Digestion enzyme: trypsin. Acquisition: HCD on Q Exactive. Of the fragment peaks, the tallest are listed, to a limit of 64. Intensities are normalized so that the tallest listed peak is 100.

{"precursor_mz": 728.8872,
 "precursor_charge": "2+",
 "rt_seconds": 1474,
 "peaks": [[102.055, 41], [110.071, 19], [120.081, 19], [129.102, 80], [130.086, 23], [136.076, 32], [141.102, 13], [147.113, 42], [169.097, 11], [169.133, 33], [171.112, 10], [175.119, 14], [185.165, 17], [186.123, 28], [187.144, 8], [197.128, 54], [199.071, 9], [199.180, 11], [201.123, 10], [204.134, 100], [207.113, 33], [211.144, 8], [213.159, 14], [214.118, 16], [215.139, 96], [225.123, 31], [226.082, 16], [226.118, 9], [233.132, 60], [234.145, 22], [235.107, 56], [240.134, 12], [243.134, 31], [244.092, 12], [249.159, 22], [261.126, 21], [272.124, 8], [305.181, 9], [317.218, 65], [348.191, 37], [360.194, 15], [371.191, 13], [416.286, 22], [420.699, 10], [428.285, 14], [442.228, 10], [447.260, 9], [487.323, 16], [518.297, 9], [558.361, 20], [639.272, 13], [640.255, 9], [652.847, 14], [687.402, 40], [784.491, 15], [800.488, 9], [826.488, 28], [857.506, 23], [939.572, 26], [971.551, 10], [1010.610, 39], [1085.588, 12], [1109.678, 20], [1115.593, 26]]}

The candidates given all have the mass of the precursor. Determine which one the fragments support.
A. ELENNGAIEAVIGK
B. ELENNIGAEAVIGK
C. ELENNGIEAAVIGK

C = ELENNGIEAAVIGK.

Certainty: high
Assignments: 204.134 y2 | 215.139 a2 | 129.102 y1-H2O | 317.218 y3 | 147.113 y1 | 102.055 a1 | 687.402 y7 | 225.123 b2-H2O | 243.134 b2 | 186.123 y2-H2O | 130.086 y1-NH3 | 857.506 y9 | 416.286 y4 | 558.361 y6 | 487.323 y5 | 371.191 GIEA internal | 639.272 b6-H2O | 1085.588 y11 | 971.551 y10 | 640.255 b6-NH3 | 800.488 y8 | 272.124 EAA internal